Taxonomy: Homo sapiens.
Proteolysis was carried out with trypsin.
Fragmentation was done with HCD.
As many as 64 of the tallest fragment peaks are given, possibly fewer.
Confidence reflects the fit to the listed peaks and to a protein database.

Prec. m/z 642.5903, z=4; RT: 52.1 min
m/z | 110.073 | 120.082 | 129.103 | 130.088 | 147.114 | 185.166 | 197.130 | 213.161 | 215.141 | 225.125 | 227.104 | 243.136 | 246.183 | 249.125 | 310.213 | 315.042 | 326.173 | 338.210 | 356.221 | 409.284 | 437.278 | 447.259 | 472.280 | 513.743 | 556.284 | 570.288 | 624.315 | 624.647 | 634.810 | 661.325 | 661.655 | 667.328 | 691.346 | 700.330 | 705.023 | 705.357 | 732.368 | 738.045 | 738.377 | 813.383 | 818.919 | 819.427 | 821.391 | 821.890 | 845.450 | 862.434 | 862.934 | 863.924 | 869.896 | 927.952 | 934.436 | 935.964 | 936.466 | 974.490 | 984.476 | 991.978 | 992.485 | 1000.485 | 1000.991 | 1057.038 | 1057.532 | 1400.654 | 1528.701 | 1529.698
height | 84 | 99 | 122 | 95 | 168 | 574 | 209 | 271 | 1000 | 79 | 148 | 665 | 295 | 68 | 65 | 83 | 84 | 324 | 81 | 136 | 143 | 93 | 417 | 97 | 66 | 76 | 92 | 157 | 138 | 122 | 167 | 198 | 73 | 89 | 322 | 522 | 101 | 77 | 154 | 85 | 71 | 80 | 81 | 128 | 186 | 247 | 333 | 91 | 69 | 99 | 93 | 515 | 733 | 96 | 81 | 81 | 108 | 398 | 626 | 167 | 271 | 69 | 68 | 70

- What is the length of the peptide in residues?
  22 residues long.

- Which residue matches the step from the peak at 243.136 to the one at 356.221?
  The interval measures 113.085 and matches leucine or isoleucine (L/I), residue mass 113.084.

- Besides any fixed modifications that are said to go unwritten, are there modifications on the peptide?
  No modification to report.

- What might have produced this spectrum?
  ELLVIEFSSRPGQHELMEPEVK 99%

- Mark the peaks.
  215.141 = a2 | 936.466 = y16²⁺ 13C | 243.136 = b2 | 1000.991 = y17²⁺ 13C | 185.166 = internal-LV-CO | 705.357 = y18³⁺ 13C | 935.964 = y16²⁺ | 472.280 = y4 | 1000.485 = y17²⁺ | 862.934 = y15²⁺ 13C | 338.210 = b3-H2O | 705.023 = y18³⁺ | 246.183 = y2 | 213.161 = internal-LV | 1057.532 = y18²⁺ 13C | 862.434 = y15²⁺ | 667.328 = y17³⁺ | 845.450 = y7 | 147.114 = y1 | 1057.038 = y18²⁺ | 624.647 = y16³⁺ 13C | 738.377 = y19³⁺ 13C | 227.104 = internal-EP | 437.278 = b4-H2O | 129.103 = y1-H2O | 992.485 = y17-NH3²⁺ 13C | 732.368 = y6 | 120.082 = imm. F | 974.490 = y8 | 130.088 = y1-NH3 | 624.315 = y16³⁺ | 110.073 = imm. H | 326.173 = internal-PEV | 991.978 = y17-NH3²⁺ | 356.221 = b3 | 819.427 = y14²⁺ 13C | 225.125 = b2-H2O | 738.045 = y19³⁺ | 818.919 = y14²⁺ | 556.284 = y9²⁺